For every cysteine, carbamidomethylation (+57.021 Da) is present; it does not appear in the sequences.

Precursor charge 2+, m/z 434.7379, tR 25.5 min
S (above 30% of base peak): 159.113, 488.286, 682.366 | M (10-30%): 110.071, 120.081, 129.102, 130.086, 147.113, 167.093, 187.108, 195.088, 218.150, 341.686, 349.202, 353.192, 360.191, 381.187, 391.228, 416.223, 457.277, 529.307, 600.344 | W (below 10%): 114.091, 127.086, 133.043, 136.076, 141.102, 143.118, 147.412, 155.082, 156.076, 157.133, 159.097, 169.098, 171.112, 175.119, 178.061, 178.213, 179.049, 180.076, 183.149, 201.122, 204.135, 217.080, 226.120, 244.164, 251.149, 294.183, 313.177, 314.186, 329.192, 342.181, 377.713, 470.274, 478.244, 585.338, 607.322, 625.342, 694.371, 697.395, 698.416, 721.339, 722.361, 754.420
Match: SVGHPPFK (0.99)
Mods: none
Chemical formula: C41H61N11O10
Calculated mass: 867.4603 Da
Backbone bonds with an ion: 6 of 7
Neutral mass: 867.461 Da
Cleavage: one end was not made by the enzyme
Order not fixed by the main ion series: S1-V2
What each peak is: 110.071 (imm H) | 120.081 (imm F) | 129.102 (y(1)-H2O) | 130.086 (y(1)-NH3) | 147.113 (y(1)) | 159.113 (a(2)) | 167.093 (int(GH-CO)) | 169.098 (b(2)-H2O) | 187.108 (b(2)) | 195.088 (int(GH)) | 226.120 (b(3)-H2O) | 294.183 (y(2)) | 313.177 (y(5)++) | 341.686 (y(6)++) | 342.181 (int(PPF)) | 353.192 (a(4)) | 381.187 (b(4)) | 470.274 (y(4)-H2O) | 478.244 (b(5)) | 488.286 (y(4)) | 625.342 (y(5)) | 682.366 (y(6)) | 694.371 (a(7)) | 722.361 (b(7))

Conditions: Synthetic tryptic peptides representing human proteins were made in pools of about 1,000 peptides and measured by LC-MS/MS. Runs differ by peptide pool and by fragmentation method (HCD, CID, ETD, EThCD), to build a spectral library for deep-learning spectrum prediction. The sample: run type: standard; material: synthetic tryptic peptide pool. Mass spectrometer Orbitrap Fusion ETD, fragmentation HCD. Origin: chemical peptide synthesis.